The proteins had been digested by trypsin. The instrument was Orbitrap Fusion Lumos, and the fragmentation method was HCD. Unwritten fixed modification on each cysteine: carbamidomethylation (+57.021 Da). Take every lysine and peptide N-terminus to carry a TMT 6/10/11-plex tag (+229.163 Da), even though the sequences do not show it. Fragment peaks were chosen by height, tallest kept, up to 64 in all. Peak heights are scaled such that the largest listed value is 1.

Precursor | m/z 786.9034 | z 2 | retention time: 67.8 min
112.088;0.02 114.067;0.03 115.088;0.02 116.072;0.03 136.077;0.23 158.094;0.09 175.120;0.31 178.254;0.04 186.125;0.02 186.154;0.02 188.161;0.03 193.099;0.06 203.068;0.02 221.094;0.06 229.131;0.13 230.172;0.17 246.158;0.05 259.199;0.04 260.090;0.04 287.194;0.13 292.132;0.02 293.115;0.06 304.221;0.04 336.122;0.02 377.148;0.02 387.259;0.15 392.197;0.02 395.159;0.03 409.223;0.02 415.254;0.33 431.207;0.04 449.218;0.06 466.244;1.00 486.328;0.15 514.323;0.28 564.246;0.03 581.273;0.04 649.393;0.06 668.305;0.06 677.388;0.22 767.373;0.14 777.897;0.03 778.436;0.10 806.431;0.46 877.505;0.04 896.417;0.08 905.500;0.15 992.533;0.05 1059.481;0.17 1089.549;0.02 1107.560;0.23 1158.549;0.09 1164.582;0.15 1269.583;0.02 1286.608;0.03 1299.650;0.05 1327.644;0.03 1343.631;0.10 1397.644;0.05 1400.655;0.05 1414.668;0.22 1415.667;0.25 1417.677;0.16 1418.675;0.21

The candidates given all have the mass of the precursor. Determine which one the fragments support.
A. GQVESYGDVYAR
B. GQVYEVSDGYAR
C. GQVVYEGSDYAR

Answer: B (GQVYEVSDGYAR).

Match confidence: confident, 99%
Peak annotations: 112.088: immonium R-NH3, 136.077: immonium Y, 158.094: y1-NH3+, 175.120: y1+, 193.099: internal GY-CO, 203.068: internal SD, 221.094: internal GY, 229.131: y2-NH3+, 230.172: intact tag, 246.158: y2+, 259.199: a1+, 260.090: internal SDG, 287.194: b1+, 292.132: internal GYA, 293.115: internal YE, 336.122: internal DGY, 387.259: a2+, 392.197: y3-NH3+, 409.223: y3+, 415.254: b2+, 449.218: y4-NH3+, 466.244: y4+, 486.328: a3+, 514.323: b3+, 564.246: y5-NH3+, 581.273: y5+, 649.393: a4+, 668.305: y6+, 677.388: b4+, 767.373: y7+, 777.897: precursor-H2O++, 778.436: a5+, 806.431: b5+, 877.505: a6+, 896.417: y8+, 905.500: b6+, 992.533: b7+, 1059.481: y9+, 1089.549: b8-H2O+, 1107.560: b8+, 1158.549: y10+, 1164.582: b9+, 1269.583: y11-NH3+, 1286.608: y11+, 1299.650: a10+, 1327.644: b10+